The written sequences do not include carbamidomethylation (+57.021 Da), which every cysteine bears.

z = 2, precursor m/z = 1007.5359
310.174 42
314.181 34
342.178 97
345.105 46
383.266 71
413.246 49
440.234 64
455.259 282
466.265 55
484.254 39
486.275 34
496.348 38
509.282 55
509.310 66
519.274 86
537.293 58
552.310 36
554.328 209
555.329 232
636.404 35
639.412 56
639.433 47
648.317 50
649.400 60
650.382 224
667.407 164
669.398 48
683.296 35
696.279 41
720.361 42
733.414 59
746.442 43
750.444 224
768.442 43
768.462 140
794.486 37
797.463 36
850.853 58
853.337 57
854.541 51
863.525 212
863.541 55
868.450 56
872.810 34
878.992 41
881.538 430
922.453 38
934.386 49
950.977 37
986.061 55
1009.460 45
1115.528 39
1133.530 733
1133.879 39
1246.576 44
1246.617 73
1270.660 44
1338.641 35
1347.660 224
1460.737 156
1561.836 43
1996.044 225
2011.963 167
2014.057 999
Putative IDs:
  IAGNVVITLPTDTAELDGSK [90%]
Chemical formula: C87H148N22O32
Mass error: -2.9 ppm
Cleavages seen: 8 of 19
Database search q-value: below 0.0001
Protein: KIAA0319 like (KIAA0319L, A0AAA9SJ57)
Protein positions: 703-722
Protein's organism: Bos taurus
Neutral mass: 2013.057 Da
Residues whose order the peaks leave open: A2-V5, P10-A14, L16-K20
Explained peaks: 342.178 int(AGNV), 455.259 b5, 519.274 y5, 537.293 b6-NH3, 554.328 b6, 639.412 a7, 648.317 y6, 649.400 b7-H2O, 650.382 b7-NH3, 667.407 b7, 750.444 b8-H2O, 768.462 b8, 863.541 b9-H2O, 881.538 b9, 950.977 y19^2, 1115.528 y11-H2O, 1133.530 y11, 1246.617 y12, 1347.660 y13, 1460.737 y14, 2014.057 precursor

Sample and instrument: This sample is of Bos taurus origin. Peptides were produced with trypsin as the protease. Instrument | timsTOF Pro.